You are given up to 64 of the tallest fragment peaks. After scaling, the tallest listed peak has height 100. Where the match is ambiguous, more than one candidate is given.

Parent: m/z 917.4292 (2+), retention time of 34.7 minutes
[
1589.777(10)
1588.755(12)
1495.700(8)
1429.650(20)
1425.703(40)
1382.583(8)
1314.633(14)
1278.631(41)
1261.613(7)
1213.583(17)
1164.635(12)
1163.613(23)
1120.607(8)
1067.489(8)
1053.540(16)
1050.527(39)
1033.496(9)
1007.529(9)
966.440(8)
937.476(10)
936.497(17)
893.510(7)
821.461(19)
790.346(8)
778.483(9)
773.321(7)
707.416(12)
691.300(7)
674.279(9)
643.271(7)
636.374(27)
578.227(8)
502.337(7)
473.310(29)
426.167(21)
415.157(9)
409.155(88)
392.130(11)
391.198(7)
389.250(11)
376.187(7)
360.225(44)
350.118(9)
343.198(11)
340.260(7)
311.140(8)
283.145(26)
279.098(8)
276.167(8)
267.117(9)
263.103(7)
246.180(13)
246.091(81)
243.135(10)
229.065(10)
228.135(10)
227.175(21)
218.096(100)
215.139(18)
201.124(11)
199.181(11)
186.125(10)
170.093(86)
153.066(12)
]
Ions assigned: y(2) 246.180 | y(3) 360.225 | y(4) 473.310 | y(5) 636.374 | y(6) 707.416 | y(7) 821.461 | y(8) 936.497 | y(9) 1050.527 | y(10) 1163.613 | y(11) 1278.631 | y(12) 1425.703 | y(13) 1588.755 | b(2) 246.091 | b(3) 409.155 | y(3)-NH3 343.198 | y(9)-NH3 1033.496 | y(11)-NH3 1261.613 | b(2)-NH3 229.065 | b(3)-NH3 392.130 | a(2) 218.096 | int(LN) 228.135 | int(FD) 263.103 | int(YF-CO) 283.145 | int(YF) 311.140 | int(FDL) 376.187 | int(YIN) 391.198 | int(NDNA) 415.157 | int(YFD) 426.167
Best candidate: NMYFDLNDNAYINVK
Confidence in the match: 99%
Alternatives: none
Molecular formula: C82H120N20O26S | Calculated monoisotopic mass: 1832.8403 Da | Error: +1.9 ppm | Share of listed intensity explained: 62% | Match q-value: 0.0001

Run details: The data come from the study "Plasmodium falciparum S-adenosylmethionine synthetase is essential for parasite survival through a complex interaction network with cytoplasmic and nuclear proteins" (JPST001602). Experimental condition: organism: Plasmodium falciparum; strain: NF54; extract: streptavidin pull-down of biotinylated proteins; method: nanoLC-MS/MS Orbitrap Exploris 480 DDA positive mode. The digesting enzyme was trypsin. Peptides were fragmented with HCD.